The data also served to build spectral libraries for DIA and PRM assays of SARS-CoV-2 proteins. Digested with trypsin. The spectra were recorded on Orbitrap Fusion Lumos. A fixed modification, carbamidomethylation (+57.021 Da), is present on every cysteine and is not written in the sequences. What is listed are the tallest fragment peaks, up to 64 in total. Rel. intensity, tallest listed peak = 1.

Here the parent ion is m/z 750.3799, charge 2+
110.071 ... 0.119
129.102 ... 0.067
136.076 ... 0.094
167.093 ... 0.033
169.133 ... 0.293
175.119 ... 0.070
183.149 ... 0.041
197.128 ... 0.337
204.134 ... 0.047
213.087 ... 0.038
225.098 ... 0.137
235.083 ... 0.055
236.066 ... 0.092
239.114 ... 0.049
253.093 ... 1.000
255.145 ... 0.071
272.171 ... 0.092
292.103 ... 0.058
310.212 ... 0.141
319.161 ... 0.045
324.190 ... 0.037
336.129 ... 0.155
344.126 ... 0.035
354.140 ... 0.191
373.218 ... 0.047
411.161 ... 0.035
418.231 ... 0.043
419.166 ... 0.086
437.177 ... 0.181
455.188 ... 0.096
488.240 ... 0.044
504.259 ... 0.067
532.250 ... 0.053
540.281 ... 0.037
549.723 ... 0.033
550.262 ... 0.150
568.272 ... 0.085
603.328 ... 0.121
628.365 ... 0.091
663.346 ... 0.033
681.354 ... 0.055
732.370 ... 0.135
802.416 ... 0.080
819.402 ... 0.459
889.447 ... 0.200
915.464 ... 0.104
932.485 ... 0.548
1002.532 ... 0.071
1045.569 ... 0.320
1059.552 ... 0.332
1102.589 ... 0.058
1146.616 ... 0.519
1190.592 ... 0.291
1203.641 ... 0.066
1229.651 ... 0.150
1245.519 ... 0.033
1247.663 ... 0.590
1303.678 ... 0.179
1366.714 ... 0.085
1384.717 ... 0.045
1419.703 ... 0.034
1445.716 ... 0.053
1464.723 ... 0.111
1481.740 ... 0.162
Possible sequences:
#1 DHTTLLSEVMTPR (confident, 99%)
Chemical formula: C63H106N18O22S
Precursor mass error: +0.2 ppm
Cleavages seen: 12 of 12
Observed mass: 1498.745 Da
Order not shown by the fragments: none
Fragment ions:
110.071 ... 0.119 (imm(H))
129.102 ... 0.067 (?)
136.076 ... 0.094 (?)
167.093 ... 0.033 (?)
169.133 ... 0.293 (?)
175.119 ... 0.070 (y1)
183.149 ... 0.041 (?)
197.128 ... 0.337 (?)
204.134 ... 0.047 (?)
213.087 ... 0.038 (?)
225.098 ... 0.137 (a2)
235.083 ... 0.055 (b2-H2O)
236.066 ... 0.092 (?)
239.114 ... 0.049 (HT internal)
253.093 ... 1.000 (b2)
255.145 ... 0.071 (y2-NH3)
272.171 ... 0.092 (y2)
292.103 ... 0.058 (?)
310.212 ... 0.141 (?)
319.161 ... 0.045 (?)
324.190 ... 0.037 (?)
336.129 ... 0.155 (b3-H2O)
344.126 ... 0.035 (?)
354.140 ... 0.191 (b3)
373.218 ... 0.047 (y3)
411.161 ... 0.035 (?)
418.231 ... 0.043 (?)
419.166 ... 0.086 (?)
437.177 ... 0.181 (b4-H2O)
455.188 ... 0.096 (b4)
488.240 ... 0.044 (?)
504.259 ... 0.067 (y4)
532.250 ... 0.053 (?)
540.281 ... 0.037 (?)
549.723 ... 0.033 (?)
550.262 ... 0.150 (b5-H2O)
568.272 ... 0.085 (b5)
603.328 ... 0.121 (y5)
628.365 ... 0.091 (?)
663.346 ... 0.033 (b6-H2O)
681.354 ... 0.055 (b6)
732.370 ... 0.135 (y6)
802.416 ... 0.080 (?)
819.402 ... 0.459 (y7)
889.447 ... 0.200 (?)
915.464 ... 0.104 (y8-NH3)
932.485 ... 0.548 (y8)
1002.532 ... 0.071 (?)
1045.569 ... 0.320 (y9)
1059.552 ... 0.332 (?)
1102.589 ... 0.058 (?)
1146.616 ... 0.519 (y10)
1190.592 ... 0.291 (?)
1203.641 ... 0.066 (?)
1229.651 ... 0.150 (y11-H2O)
1245.519 ... 0.033 (?)
1247.663 ... 0.590 (y11)
1303.678 ... 0.179 (?)
1366.714 ... 0.085 (y12-H2O)
1384.717 ... 0.045 (y12)
1419.703 ... 0.034 (?)
1445.716 ... 0.053 (?)
1464.723 ... 0.111 (?)
1481.740 ... 0.162 (?)